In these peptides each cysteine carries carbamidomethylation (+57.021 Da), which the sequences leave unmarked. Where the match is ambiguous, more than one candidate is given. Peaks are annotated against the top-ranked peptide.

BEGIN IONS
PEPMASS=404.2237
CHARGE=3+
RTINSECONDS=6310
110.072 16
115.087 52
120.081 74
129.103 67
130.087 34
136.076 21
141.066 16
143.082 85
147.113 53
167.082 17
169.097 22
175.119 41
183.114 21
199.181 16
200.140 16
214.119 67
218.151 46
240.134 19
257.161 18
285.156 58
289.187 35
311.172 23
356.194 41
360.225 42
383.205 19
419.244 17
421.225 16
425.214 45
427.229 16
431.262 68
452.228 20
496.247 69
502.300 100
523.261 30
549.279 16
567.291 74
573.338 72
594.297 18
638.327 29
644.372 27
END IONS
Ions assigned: 147.113 (y1), 218.151 (y2), 289.187 (y3), 360.225 (y4), 431.262 (y5), 502.300 (y6), 573.338 (y7), 644.372 (y8), 425.214 (b5), 567.291 (b7), 638.327 (b8), 129.103 (y1-18), 130.087 (y1-17), 200.140 (y2-18), 549.279 (b7-18), 115.087 (internal AA-28), 143.082 (internal AA), 169.097 (internal AP), 214.119 (internal AAA), 240.134 (internal AAP), 285.156 (internal AAAA), 311.172 (internal AAAP)
Top hit: (carb)-AAAAPAAAAAAAAAK [98%]
Mods: carbamylation on the N-terminus
Chemical formula: C51H87N17O17
Calculated monoisotopic mass: 1209.6466 Da
Mass error: +2.2 ppm
Measured neutral mass: 1209.649 Da

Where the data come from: Taxon: Homo sapiens. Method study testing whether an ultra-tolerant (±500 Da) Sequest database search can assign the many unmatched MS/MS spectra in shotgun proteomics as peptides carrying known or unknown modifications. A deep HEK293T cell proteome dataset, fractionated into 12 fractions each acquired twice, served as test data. Recorded for this sample: strain: HEK293T; material: cells; method: Q Exactive, data-dependent MS/MS. The technique used to fragment the peptides was HCD.